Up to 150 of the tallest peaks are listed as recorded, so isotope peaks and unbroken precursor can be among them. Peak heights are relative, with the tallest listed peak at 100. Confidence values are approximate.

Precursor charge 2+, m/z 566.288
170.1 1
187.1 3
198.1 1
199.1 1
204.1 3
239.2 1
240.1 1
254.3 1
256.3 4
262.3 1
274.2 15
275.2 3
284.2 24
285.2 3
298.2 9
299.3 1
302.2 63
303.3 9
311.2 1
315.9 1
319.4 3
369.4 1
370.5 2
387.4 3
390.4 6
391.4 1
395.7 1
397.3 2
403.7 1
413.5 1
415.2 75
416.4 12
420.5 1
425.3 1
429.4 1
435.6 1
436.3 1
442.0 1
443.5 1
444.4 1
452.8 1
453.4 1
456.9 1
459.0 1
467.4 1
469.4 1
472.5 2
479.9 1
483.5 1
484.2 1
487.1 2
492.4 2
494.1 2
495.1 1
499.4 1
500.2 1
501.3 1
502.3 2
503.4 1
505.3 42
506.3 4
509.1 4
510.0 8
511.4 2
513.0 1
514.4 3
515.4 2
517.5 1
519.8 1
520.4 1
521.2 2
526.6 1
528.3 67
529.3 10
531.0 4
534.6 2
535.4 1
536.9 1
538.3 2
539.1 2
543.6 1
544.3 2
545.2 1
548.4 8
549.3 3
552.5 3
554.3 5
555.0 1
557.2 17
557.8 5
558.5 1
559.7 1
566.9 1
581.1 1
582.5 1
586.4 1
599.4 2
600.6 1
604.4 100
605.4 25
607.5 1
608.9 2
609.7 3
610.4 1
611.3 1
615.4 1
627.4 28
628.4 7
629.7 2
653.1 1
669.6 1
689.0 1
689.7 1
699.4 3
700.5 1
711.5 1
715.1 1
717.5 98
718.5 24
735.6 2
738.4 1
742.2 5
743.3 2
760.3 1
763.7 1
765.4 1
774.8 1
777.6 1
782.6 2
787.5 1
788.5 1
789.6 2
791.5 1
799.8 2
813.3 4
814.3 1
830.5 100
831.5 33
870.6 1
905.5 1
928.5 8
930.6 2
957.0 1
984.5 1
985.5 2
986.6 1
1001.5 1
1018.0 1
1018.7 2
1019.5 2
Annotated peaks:
- 187.1: y2-NH3+
- 204.1: y2+
- 274.2: a2+
- 284.2: b2-H2O+
- 302.2: b2+
- 319.4: y3+
- 390.4: y4+
- 391.4: y4+ 13C
- 397.3: b3-H2O+
- 415.2: b3+
- 416.4: b3+ 13C
- 505.3: y5+
- 506.3: y5+ 13C
- 528.3: b4+
- 529.3: b4+ 13C
- 557.2: precursor-H2O++
- 604.4: y6+
- 605.4: y6+ 13C
- 627.4: b5+
- 628.4: b5+ 13C
- 699.4: y7-H2O+
- 700.5: y7-H2O+ 13C
- 717.5: y7+
- 718.5: y7+ 13C
- 830.5: y8+
- 831.5: y8+ 13C
- 928.5: b8+
- 985.5: b9+
- 986.6: b9+ 13C
Peptide call: DWLLVDADGK, probability 0.99
Modified residues: none | Calculated mass: 1130.5608 Da | Explained intensity: 79% | Bonds covered: 8 of 9 | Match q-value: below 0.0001 | Observed mass: 1130.561 Da

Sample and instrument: Organisms in this study: Bathymodiolus thermophilus and Bathymodiolus azoricus. The sample was digested using trypsin. Fragment masses are of low resolution, good to about 0.5 m/z.